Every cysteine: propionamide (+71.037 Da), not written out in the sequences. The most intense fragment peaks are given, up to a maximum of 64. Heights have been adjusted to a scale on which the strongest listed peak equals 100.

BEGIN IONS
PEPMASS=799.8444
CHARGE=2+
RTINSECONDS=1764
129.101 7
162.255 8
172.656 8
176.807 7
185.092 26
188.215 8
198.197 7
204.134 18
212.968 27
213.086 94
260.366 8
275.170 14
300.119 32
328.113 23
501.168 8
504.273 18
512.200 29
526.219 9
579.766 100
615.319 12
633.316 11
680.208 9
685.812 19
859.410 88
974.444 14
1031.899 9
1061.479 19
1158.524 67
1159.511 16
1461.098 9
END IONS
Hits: {"[Acetyl]-ADPDPSDPEETQAGK": "high"}
PTMs: acetylation on the N-terminus
Chemical formula: C65H99N17O30
Theoretical neutral mass: 1597.6744 Da
Precursor mass error: -0.1 ppm
Backbone bonds with an ion: 9 of 14
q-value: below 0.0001
Source protein: NAD-dependent protein deacetylase sirtuin-2 (SIRT2, F6QK60)
Location: 69-83
Protein's organism: Bos taurus
Observed mass: 1597.674 Da
Order not shown by the fragments: A1-D2, P3-D4, P8-E9, T11-Q12, G14-K15
Annotation: y11^2 579.766; int. DP 213.086; y8 859.410; y11 1158.524; int. DPS 300.119; int. PDPSD 512.200; int. PS 185.092; int. DPD 328.113; y10 1061.479; y13^2 685.812; y2 204.134; y5 504.273; y3 275.170; y9 974.444; y6-18 615.319; y6 633.316; y1-18 129.101

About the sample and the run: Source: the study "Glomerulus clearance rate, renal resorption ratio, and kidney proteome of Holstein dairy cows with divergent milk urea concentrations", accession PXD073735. Origin (species): Bos taurus. The sample: strain: German Holstein; material: kidney cortex and medulla; medium: total mixed ration, 15% crude protein. The digesting enzyme was trypsin. Measurements were performed with Q Exactive HF as the instrument.